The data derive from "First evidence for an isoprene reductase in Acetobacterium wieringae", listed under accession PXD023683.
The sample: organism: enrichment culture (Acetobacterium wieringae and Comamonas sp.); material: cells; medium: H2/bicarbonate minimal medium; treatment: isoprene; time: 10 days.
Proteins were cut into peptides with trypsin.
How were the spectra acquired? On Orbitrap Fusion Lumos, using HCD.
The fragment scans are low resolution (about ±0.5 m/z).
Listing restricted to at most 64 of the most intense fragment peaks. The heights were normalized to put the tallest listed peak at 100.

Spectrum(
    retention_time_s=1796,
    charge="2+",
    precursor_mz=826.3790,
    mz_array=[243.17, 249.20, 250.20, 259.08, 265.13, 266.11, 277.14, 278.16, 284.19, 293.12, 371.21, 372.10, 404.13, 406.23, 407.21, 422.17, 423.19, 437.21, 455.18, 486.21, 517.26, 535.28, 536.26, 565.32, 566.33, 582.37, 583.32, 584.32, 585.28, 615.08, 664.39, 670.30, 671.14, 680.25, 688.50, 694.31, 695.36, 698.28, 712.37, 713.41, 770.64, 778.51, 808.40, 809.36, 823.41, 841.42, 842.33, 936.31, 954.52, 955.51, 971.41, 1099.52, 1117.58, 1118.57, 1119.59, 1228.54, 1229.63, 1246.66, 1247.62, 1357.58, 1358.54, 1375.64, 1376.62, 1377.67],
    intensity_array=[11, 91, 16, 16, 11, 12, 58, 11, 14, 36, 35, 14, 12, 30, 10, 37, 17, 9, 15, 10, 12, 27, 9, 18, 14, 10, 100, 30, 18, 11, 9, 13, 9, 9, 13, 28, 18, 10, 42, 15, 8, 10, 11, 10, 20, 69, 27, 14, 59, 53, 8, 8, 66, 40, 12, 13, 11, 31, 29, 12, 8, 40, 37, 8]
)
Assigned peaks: a2 249.20, b2-H2O 259.08, y2-H2O 266.11, b2 277.14, y2 284.19, y3 371.21, b3 406.23, b3 M+1 407.21, y4 486.21, b4-H2O 517.26, b4 535.28, b4 M+1 536.26, y5-H2O 565.32, y5 583.32, y5 M+1 584.32, a5 670.30, b5-H2O 680.25, y11++ 688.50, y6-H2O 694.31, b5 698.28, y6 712.37, y6 M+1 713.41, y7-H2O 823.41, y7 841.42, y7 M+1 842.33, y8 954.52, y9-H2O 1099.52, y9 1117.58, y9 M+1 1118.57, y10-H2O 1228.54, y10-H2O M+1 1229.63, y10 1246.66, y10 M+1 1247.62, y11-H2O 1357.58, y11-H2O M+1 1358.54, y11 1375.64, y11 M+1 1376.62
Best match: LYEEYLEEPN[Deamidated]SHK
Certainty: probable
Modifications: deamidation on N10 | Formula: C74H106N16O27 | Calculated mass: 1650.7413 Da | Matched intensity: 72% | Backbone bonds with an ion: 10 of 12 | Measured neutral mass: 1650.743 Da | Residues whose order the peaks leave open: L1-Y2, H12-K13